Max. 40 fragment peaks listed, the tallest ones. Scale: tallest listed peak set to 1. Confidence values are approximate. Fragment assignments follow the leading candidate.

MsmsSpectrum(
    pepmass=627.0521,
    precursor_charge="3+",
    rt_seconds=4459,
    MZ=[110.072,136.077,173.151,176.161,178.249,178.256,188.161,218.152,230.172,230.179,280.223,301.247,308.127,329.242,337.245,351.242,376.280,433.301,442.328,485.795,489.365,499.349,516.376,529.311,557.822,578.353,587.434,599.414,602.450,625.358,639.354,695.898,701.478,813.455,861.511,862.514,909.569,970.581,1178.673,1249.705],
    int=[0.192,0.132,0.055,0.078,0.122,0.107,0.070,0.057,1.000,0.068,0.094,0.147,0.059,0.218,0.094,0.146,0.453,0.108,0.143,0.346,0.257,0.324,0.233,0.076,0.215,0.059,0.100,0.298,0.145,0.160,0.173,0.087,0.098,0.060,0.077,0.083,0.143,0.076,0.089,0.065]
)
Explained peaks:
376.280 → y1
489.365 → y2
602.450 → y3
909.569 → y6
1178.673 → y9
587.434 → b1
701.478 → b2
351.242 → b2^2
970.581 → b5
485.795 → b5^2
529.311 → b6^2
557.822 → b7^2
639.354 → b8^2
695.898 → b9^2
308.127 → int(SGY)
136.077 → imm(Y)
230.172 → cleaved tag
Suggested sequence: (tmt)-K(tmt)NPGDSGYLIK(tmt)
Estimated probability: 99%
Other candidates: none in contention
Chemical formula: C77[13C]12H146N17[15N]3O23; Theoretical neutral mass: 1878.1183 Da; Bond coverage: 8 of 10; Source protein: Capsule synthesis protein CapA domain-containing protein (Dhaf_0820, B8FWZ7); Residues: 181-191; Taxon: Desulfitobacterium hafniense; Stretches of unproven order: P3-D5

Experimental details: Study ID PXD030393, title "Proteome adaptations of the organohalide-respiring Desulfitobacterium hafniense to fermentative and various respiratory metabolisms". Derived from Desulfitobacterium hafniense DCB-2. Sample conditions: strain: DCB-2; material: cells; extract: OFF-Gel peptide fraction; fraction: 11. The enzyme used for digestion was trypsin. The fragmentation method was HCD, and the measurements were made on Orbitrap Fusion Lumos.